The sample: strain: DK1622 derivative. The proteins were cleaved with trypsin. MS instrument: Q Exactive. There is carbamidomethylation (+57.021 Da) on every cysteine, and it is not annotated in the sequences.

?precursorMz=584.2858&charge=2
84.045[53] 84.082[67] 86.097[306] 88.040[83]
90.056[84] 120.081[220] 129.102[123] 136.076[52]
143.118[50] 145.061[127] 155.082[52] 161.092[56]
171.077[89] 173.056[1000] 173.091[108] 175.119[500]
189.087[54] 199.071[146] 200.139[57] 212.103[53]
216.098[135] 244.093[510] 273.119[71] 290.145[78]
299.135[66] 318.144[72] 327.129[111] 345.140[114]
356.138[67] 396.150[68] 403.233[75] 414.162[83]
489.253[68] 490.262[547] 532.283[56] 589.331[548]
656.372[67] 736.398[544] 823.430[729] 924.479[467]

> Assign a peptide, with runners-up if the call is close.
DGATSFVSLDR (prob. 99%)

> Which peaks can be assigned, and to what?
ion	m/z
b2	173.056
y7	823.430
y5	589.331
y4	490.262
y6	736.398
b3	244.093
y1	175.119
y8	924.479
imm L/I	86.097
imm F	120.081
a3	216.098
a2	145.061
b4	345.140
b4-H2O	327.129
AT internal	173.091
TS-H2O internal	171.077
a1	88.040
b5-H2O	414.162
y2	290.145
y3	403.233
y2-NH3	273.119
y9-H2O 2+	489.253
TS-CO internal	161.092
TS internal	189.087
AT-H2O internal	155.082

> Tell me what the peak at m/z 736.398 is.
The ion at m/z 736.398 is y6, corresponding to the last 6 residues (FVSLDR), charge 1+.